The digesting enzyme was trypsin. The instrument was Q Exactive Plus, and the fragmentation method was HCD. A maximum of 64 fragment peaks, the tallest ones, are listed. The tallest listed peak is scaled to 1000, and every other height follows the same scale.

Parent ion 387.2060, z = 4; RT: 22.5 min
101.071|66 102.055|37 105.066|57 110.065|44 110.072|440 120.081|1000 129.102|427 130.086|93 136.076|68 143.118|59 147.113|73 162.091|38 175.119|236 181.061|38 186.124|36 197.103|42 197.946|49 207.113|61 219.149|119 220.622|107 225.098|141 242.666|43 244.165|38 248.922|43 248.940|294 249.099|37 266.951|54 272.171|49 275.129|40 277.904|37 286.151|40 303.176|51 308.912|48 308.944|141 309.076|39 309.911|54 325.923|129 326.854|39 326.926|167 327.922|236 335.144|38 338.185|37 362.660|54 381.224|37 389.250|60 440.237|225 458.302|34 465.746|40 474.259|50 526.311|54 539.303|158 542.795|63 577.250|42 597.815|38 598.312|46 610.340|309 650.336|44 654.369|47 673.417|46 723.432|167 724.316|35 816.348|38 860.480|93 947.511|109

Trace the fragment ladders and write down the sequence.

Precursor (4+) at m/z 387.2060: neutral mass 1544.795 Da.

y series, reading in from the C-terminus, initial value water plus a proton (19.018):
y1 175.119: +156.101 = R
y2 303.176: +128.057 = Q
y3 440.237: +137.061 = H
y4 539.303: +99.066 = V
y5 610.340: +71.037 = A
y6 723.432: +113.092 = L/I
y7 860.480: +137.048 = H
y8 947.511: +87.031 = S
Beyond the last y ion, up to the whole peptide (MH+): 598.29 = an unresolved gap

That gives [gap 598.29]SHLAVHQR; these steps do not settle the rest. L stands for leucine or isoleucine, which have the same mass.

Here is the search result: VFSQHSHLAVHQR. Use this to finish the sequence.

- VFSQH: calculated 598.286, observed 598.29
Total: 1544.796 Da calculated, 1544.795 Da from the precursor.

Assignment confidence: very high
Ion assignments: 101.07 is imm(Q) | 110.07 is imm(H) | 120.08 is imm(F) | 175.12 is y1 | 197.10 is HS-28 internal | 219.15 is a2 | 220.62 is y3^2 | 225.10 is HS internal | 275.13 is b7^3 | 286.15 is y2-17 | 303.18 is y2 | 440.24 is y3 | 465.75 is y8-17^2 | 474.26 is y8^2 | 539.30 is y4 | 542.80 is y9^2 | 597.82 is y10-18^2 | 598.31 is y10-17^2 | 610.34 is y5 | 650.34 is y11^2 | 723.43 is y6 | 860.48 is y7 | 947.51 is y8